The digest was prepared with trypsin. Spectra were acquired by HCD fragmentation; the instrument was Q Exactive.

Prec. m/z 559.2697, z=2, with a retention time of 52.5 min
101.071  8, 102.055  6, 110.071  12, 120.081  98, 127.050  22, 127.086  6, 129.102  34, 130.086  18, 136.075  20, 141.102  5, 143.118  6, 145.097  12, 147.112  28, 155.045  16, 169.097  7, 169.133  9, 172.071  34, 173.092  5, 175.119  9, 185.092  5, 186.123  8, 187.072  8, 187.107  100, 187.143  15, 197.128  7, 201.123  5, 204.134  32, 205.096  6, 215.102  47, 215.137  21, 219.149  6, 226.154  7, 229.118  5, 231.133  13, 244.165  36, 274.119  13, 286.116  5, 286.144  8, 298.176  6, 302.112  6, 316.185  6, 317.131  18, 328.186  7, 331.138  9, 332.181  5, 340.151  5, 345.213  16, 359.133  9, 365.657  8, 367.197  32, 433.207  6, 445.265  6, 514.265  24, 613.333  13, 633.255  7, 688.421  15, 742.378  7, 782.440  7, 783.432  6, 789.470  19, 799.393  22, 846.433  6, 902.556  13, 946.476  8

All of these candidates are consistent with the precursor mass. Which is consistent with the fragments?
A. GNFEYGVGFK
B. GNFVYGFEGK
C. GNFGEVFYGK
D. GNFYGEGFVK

C fits best. The counts of b and y ions that match are 4 for A, 5 for B, 8 for C and 4 for D.

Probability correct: 0.99
Peak assignments:
| m/z | ion |
|---|---|
| 147.112 | y1 |
| 204.134 | y2 |
| 367.197 | y3 |
| 514.265 | y4 |
| 613.333 | y5 |
| 742.378 | y6 |
| 799.393 | y7 |
| 172.071 | b2 |
| 129.102 | y1-H2O |
| 130.086 | y1-NH3 |
| 186.123 | y2-H2O |
| 187.107 | y2-NH3 |
| 155.045 | b2-NH3 |
| 302.112 | b3-NH3 |
| 359.133 | b4-NH3 |
| 187.072 | GE internal |
| 201.123 | EV-CO internal |
| 205.096 | FG internal |
| 229.118 | EV internal |
| 433.207 | FGEV internal |
| 102.055 | immonium E |
| 120.081 | immonium F |
| 136.075 | immonium Y |